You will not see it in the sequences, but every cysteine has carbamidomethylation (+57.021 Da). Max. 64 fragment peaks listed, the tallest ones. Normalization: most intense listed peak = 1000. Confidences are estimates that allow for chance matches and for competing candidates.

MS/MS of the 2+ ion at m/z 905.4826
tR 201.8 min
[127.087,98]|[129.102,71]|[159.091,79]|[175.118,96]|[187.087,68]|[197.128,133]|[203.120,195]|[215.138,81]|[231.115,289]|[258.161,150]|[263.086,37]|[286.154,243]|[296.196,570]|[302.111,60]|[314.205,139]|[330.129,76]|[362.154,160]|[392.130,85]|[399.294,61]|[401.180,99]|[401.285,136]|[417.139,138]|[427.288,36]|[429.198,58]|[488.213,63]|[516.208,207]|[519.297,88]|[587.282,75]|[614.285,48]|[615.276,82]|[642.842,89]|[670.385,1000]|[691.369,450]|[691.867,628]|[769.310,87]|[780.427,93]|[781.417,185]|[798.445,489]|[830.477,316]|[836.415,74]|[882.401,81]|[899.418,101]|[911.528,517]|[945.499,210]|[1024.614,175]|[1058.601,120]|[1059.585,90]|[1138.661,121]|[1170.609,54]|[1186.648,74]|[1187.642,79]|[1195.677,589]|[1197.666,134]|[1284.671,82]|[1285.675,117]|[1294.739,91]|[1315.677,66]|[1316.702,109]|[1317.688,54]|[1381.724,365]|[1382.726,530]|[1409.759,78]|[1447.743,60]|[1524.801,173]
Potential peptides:
- VWDDVGNLIQPGDIIR (confidence 90%)
Modified residues: none
Share of listed intensity explained: 47%
Bonds covered: 11 of 15
From protein: SOSS complex subunit B1 (NABP2, Q9BQ15)
Organism: Homo sapiens
Peak annotations:
| m/z | ion |
|---|---|
| 670.39 | y6 |
| 1195.68 | y11 |
| 911.53 | y8 |
| 798.45 | y7 |
| 286.15 | b2 |
| 516.21 | b4 |
| 781.42 | y7-NH3 |
| 1024.61 | y9 |
| 1524.80 | y14 |
| 258.16 | a2 |
| 417.14 | internal WDD |
| 401.29 | y3 |
| 1138.66 | y10 |
| 899.42 | b8 |
| 401.18 | b3 |
| 175.12 | y1 |
| 780.43 | y7-H2O |
| 1294.74 | y12 |
| 769.31 | b7-NH3 |
| 615.28 | b5 |
| 882.40 | b8-NH3 |
| 159.09 | imm. W |
| 1409.76 | y13 |
| 330.13 | internal DDV |
| 587.28 | a5 |
| 488.21 | a4 |
| 302.11 | internal WD |

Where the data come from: The analysed material came from Homo sapiens. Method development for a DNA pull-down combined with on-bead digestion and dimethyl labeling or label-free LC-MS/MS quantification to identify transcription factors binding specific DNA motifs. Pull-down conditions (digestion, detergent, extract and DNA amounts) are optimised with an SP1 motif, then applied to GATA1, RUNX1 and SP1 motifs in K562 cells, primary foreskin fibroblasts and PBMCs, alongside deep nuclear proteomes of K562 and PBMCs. Recorded for this sample: strain: K562; treatment: none (nuclear proteome); extract: nuclear extract, FASP digest; method: label-free, UPS2 spike-in. Fragment ions were generated by HCD.